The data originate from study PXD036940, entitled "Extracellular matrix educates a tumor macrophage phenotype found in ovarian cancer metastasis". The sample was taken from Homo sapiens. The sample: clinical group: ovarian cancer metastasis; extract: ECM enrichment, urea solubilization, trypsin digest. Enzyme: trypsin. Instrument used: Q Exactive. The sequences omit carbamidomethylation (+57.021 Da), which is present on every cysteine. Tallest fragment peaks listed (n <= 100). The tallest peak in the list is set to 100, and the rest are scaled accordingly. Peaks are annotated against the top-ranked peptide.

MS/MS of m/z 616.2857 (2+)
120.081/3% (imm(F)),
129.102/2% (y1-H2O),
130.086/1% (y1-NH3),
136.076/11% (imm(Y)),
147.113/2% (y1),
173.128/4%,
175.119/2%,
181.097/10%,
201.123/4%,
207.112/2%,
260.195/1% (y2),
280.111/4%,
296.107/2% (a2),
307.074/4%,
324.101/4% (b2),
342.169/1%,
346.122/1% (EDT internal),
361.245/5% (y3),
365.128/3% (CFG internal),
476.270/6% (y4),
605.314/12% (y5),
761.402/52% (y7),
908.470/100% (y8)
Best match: YCFGVEDTLK
Probability correct: 99%
Could also be: nothing close
Formula: C55H82N12O18S | Theoretical neutral mass: 1230.5591 Da | Taxon: Homo sapiens | Precursor neutral mass: 1230.557 Da